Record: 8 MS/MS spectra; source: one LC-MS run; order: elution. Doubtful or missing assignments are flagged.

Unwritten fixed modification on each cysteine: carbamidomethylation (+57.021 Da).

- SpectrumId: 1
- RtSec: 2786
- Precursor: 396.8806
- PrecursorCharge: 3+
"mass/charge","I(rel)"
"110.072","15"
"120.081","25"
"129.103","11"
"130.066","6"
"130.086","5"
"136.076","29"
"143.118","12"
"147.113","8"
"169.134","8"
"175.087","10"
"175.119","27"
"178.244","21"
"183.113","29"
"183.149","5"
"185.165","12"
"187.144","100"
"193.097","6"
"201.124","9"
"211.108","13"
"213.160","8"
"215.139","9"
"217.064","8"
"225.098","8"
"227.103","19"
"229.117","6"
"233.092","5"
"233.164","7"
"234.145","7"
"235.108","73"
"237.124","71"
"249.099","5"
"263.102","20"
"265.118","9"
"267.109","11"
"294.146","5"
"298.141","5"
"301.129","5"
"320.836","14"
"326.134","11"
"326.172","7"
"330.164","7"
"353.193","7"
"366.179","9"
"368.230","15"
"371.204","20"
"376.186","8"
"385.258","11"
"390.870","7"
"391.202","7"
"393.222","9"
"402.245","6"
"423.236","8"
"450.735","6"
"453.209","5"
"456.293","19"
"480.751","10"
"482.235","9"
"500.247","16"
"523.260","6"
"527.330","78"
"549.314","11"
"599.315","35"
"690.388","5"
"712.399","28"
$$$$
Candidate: TIDFLVEHSK
Posterior probability: 99%
Next best: none
Backbone bonds with an ion: 8 of 9 | Neutral mass: 1187.620 Da | Stretches of unproven order: T1-I2
Interpreted peaks: H immonium = 110.072, F immonium = 120.081, y1-H2O = 129.103, y1-NH3 = 130.086, y1 = 147.113, a2 = 187.144, b2 = 215.139, y2 = 234.145, b3 = 330.164, y3-H2O = 353.193, internal VEH = 366.179, y3 = 371.204, internal IDF = 376.186, p-NH3+++ = 391.202, internal VEHS = 453.209, y4-H2O = 482.235, y4 = 500.247, y5 = 599.315, y6 = 712.399

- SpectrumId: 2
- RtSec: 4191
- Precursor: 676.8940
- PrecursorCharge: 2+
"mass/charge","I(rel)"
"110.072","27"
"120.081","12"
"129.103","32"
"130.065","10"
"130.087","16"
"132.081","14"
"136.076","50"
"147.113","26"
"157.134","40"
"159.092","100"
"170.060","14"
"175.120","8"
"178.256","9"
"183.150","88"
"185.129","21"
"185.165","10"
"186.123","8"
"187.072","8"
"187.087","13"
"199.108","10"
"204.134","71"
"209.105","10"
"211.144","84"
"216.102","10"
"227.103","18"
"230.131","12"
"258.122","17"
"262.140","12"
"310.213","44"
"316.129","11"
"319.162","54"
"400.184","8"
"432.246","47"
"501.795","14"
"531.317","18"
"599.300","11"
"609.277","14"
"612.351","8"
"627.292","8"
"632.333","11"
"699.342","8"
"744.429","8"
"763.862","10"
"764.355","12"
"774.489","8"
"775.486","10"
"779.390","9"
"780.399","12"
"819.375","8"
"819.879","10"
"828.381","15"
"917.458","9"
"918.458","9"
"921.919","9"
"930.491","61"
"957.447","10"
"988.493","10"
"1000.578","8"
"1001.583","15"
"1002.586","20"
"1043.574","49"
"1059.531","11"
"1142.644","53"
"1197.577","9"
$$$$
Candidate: PIVIGENVVGIDK
Posterior probability: 99%
Next best: none
Backbone bonds with an ion: 8 of 12 | Neutral mass: 1351.773 Da | Cleavage: one end was not made by the enzyme | Stretches of unproven order: P1-I2, G5-E6, N7-V8, G10-I11
Interpreted peaks: y1-H2O = 129.103, y1-NH3 = 130.087, y1 = 147.113, a2 = 183.150, b2 = 211.144, y2 = 262.140, b3 = 310.213, internal GENV = 400.184, y4 = 432.246, y5 = 531.317, y7 = 744.429, y9 = 930.491, y10 = 1043.574, y11 = 1142.644

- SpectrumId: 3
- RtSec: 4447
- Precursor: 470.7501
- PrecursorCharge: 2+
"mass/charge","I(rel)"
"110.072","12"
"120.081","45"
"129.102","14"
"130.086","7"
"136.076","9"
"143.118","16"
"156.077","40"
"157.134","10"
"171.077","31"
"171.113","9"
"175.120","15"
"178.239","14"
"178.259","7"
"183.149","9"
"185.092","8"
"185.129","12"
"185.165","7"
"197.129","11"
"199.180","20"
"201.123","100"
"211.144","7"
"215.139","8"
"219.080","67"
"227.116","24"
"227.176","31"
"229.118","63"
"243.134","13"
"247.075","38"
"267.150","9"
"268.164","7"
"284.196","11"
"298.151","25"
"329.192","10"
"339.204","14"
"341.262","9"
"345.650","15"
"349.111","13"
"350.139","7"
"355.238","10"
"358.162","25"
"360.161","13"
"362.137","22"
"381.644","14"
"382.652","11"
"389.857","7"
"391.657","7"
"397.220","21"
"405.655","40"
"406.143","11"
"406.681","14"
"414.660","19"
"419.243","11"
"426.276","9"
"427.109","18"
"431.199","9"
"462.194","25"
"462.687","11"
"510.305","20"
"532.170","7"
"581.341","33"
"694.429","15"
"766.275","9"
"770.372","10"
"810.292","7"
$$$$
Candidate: DMLAIVAAH
Posterior probability: 99%
Next best: none
Backbone bonds with an ion: 7 of 8 | Neutral mass: 939.486 Da | Cleavage: one end was not made by the enzyme | Stretches of unproven order: D1-M2
Interpreted peaks: H immonium = 110.072, y1 = 156.077, a2 = 219.080, y2 = 227.116, b2 = 247.075, internal AIV = 284.196, y3 = 298.151, b3 = 360.161, y4 = 397.220, b4 = 431.199, y5 = 510.305, y6 = 581.341, y7 = 694.429

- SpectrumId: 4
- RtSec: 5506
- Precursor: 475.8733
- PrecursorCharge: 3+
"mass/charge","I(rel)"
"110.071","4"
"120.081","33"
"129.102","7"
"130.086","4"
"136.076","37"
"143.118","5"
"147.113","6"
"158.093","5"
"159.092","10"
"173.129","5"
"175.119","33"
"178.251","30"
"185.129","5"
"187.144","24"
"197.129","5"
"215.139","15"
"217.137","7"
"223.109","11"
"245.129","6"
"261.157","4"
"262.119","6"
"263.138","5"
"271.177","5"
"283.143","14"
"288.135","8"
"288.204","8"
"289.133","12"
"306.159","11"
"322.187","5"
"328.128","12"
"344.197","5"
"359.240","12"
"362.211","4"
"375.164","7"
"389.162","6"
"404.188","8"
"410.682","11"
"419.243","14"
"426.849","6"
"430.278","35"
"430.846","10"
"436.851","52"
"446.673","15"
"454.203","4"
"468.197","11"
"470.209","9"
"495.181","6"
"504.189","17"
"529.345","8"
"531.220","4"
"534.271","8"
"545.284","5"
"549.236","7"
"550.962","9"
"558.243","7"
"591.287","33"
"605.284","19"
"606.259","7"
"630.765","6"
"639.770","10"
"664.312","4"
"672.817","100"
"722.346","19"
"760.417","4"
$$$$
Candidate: FYVSLEDDLMR, carrying a calcium ion in place of two protons (+37.947 Da) at an undetermined site
Posterior probability: 90%
Next best: none
Neutral mass: 1424.598 Da
Interpreted peaks: F immonium = 120.081, Y immonium = 136.076, y1-NH3 = 158.093, y1 = 175.119, a2 = 283.143, y2-NH3 = 289.133, y2 = 306.159, y3 = 419.243, y10+++ = 426.849, y4 = 534.271, y9-H2O++ = 549.236, y9++ = 558.243, y10-H2O++ = 630.765, y10++ = 639.770

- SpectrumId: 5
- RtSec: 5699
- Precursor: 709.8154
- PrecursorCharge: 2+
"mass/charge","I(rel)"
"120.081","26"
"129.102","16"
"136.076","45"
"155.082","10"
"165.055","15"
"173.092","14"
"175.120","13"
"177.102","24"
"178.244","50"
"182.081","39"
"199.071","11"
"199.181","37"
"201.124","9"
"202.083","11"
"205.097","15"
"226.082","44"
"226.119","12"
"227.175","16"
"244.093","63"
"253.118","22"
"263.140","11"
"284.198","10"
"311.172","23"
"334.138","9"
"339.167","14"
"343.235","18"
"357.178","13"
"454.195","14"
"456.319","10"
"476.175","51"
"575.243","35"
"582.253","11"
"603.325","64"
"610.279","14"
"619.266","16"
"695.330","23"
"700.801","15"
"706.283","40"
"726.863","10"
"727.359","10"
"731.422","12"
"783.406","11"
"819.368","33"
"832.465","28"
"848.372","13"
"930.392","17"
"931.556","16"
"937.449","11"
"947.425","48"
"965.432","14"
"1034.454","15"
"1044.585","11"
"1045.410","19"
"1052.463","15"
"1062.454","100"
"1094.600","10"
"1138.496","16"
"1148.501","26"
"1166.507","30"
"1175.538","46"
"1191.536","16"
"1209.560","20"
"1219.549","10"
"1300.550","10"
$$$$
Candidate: unassigned
Neutral mass: 1417.616 Da

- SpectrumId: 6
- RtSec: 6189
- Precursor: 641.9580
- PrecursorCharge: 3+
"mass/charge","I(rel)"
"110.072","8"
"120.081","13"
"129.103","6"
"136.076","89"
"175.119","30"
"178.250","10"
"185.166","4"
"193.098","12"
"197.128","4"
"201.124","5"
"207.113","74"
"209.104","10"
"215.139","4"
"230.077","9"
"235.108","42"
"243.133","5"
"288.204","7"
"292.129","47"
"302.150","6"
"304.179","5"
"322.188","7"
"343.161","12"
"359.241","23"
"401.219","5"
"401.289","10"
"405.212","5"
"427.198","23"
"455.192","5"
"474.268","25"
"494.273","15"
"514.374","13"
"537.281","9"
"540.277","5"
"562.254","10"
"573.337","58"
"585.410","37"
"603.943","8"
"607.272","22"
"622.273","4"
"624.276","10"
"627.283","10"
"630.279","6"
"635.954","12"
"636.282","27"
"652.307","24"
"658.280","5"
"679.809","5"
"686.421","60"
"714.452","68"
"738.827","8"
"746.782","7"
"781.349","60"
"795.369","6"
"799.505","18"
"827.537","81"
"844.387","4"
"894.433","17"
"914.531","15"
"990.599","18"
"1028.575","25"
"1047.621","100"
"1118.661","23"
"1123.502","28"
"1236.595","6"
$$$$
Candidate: unassigned
Neutral mass: 1922.852 Da

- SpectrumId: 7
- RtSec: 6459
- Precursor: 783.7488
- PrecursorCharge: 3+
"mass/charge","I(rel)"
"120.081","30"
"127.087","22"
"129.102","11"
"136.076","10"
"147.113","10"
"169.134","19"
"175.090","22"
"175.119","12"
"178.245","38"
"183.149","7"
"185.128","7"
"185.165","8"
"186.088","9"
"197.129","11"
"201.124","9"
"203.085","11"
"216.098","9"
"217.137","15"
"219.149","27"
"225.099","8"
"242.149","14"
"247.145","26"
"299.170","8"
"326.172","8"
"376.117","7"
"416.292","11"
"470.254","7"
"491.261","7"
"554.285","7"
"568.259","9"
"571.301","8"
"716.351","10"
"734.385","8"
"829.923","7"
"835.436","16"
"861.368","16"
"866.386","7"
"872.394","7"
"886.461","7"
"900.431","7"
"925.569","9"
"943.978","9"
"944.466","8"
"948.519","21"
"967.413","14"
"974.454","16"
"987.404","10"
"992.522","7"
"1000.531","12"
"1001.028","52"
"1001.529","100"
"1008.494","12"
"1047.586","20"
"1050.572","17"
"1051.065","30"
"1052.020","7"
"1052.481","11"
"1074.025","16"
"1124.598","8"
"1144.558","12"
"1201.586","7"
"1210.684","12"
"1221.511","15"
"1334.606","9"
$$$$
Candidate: SHFSSISDIINVVLTSRPEVF at M+2
Posterior probability: 90%
Next best: none
Backbone bonds with an ion: 8 of 20 | Neutral mass: 2348.225 Da (M+2 peak) | Stretches of unproven order: S1-H2, F3-D8, I10-N11, S16-F21
Interpreted peaks: F immonium = 120.081, b2 = 225.099, y2-H2O = 247.145, y6 = 734.385, y7 = 835.436, b8 = 861.368, y8 = 948.519, b9 = 974.454, y9 = 1047.586, b11 = 1201.586

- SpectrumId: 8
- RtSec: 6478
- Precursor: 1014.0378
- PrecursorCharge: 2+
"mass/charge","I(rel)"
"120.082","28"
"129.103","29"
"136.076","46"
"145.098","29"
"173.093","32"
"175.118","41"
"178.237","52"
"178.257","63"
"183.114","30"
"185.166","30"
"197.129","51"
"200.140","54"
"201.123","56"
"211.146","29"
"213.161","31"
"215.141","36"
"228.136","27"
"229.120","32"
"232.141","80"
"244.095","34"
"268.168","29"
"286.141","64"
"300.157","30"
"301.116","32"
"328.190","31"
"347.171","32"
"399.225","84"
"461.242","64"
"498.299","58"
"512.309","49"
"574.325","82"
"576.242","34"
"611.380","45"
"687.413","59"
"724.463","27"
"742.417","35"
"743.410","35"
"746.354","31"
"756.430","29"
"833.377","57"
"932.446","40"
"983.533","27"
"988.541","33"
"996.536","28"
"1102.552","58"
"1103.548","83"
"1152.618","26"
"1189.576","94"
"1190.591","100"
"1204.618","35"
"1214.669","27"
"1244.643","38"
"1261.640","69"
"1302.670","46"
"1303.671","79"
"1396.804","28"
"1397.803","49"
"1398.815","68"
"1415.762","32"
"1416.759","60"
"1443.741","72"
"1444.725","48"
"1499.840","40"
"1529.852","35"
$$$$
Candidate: IPSYLLSVDTDGLSVLTAY
Posterior probability: 80%
Next best: other (20%)
Neutral mass: 2026.061 Da
Interpreted peaks: Y immonium = 136.076, b2 = 211.146, b4 = 461.242, b5 = 574.325, b6 = 687.413, b7-H2O = 756.430, b9 = 988.541, b11 = 1204.618, b12 = 1261.640, b14-H2O = 1443.741

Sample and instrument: Sample source (organism): Moorella thermoacetica ATCC 39073. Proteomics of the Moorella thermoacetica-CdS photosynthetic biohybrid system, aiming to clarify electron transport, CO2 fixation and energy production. The sample: strain: ATCC 39073. The digestion used trypsin. Spectra from Orbitrap Fusion Lumos, fragmentation method HCD.